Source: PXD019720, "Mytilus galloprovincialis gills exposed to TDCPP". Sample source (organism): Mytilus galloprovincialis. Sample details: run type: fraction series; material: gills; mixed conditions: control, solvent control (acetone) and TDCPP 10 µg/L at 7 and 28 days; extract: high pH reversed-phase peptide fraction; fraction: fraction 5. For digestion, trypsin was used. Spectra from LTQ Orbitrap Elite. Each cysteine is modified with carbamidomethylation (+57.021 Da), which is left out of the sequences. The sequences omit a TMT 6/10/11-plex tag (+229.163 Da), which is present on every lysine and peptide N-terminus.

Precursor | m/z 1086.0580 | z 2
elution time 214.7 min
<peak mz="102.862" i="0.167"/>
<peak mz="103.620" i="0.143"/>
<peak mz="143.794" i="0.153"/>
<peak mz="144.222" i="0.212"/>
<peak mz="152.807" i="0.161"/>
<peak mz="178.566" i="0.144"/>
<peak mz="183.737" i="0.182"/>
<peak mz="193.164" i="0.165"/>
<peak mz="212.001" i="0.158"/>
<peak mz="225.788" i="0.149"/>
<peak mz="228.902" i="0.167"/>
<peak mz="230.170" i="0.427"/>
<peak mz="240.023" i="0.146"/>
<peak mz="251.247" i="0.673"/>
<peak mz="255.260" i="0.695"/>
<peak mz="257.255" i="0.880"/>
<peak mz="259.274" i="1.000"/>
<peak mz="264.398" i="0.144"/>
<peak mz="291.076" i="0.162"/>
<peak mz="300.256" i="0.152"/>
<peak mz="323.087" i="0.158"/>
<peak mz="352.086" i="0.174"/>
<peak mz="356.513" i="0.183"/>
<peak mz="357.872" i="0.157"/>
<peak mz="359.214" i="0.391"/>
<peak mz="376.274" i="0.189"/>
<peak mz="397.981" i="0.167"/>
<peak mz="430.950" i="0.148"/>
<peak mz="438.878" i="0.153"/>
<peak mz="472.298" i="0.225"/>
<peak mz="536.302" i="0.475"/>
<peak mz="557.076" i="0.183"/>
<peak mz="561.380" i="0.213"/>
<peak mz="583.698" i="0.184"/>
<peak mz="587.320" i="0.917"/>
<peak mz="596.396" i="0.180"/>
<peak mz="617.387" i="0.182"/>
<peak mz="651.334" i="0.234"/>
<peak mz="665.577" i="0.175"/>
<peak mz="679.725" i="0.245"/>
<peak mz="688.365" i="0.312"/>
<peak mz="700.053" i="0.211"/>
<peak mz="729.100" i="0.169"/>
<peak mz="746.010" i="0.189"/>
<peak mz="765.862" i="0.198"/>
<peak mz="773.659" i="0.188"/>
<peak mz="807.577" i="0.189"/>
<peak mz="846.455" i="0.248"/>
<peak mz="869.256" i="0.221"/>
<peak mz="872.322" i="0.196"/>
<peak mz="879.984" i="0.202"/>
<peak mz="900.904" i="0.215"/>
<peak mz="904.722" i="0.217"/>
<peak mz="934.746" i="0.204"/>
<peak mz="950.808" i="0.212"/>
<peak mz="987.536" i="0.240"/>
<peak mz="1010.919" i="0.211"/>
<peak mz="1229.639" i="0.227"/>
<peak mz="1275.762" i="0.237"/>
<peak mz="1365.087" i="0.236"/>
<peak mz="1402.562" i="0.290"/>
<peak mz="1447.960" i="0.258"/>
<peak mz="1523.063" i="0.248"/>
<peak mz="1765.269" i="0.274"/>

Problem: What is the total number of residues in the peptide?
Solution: It contains 13 residues.

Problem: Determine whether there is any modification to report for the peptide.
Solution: None.

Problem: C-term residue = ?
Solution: Lysine, symbol K.

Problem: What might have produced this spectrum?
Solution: ELDTWIEQLYDCK
ID confidence: near certain, 99%
Competing matches: n/a

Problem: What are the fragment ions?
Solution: 587.32 -> b3, 536.30 -> y2, 230.17 -> tag ion, 359.21 -> b1, 688.37 -> b4, 987.54 -> b6, 651.33 -> y3, 472.30 -> b2, 376.27 -> y1